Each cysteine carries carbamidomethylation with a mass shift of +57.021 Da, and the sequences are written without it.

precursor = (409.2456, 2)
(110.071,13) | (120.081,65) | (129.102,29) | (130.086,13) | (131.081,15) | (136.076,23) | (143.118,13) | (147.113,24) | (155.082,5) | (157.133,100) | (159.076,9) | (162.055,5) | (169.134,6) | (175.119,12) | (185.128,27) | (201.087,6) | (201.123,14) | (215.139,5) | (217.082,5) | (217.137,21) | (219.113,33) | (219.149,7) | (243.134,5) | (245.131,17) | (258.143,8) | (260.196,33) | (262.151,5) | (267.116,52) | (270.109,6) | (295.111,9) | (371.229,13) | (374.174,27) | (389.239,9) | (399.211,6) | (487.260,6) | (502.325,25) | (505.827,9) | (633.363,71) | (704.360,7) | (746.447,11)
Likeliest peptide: ALMLELK
Confidence: very high
Formula: C37H68N8O10S
Theoretical neutral mass: 816.4779 Da
Mass error: -1.5 ppm
Explained intensity: 57%
Backbone bonds with an ion: 6 of 6
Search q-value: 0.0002
Protein match: Ubiquitin-conjugating enzyme E2 R2 (UBE2R2, Q712K3)
Protein positions: 12-18
Precursor neutral mass: 816.477 Da
Residues whose order the peaks leave open: none
Fragment matches:
- y1, 147.113
- y2, 260.196
- y3, 389.239
- y4, 502.325
- y5, 633.363
- y6, 746.447
- b2, 185.128
- y1-H2O, 129.102
- y1-NH3, 130.086
- y3-H2O, 371.229
- a2, 157.133
- internal LE-CO, 215.139
- internal LM-CO, 217.137
- internal LE, 243.134
- internal LM, 245.131
- internal MLE, 374.174
- internal LMLE, 487.260

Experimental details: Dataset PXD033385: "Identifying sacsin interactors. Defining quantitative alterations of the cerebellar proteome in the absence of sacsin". The study covers Homo sapiens and Mus musculus. Proteolysis was carried out with trypsin. Precursor fragmentation: HCD.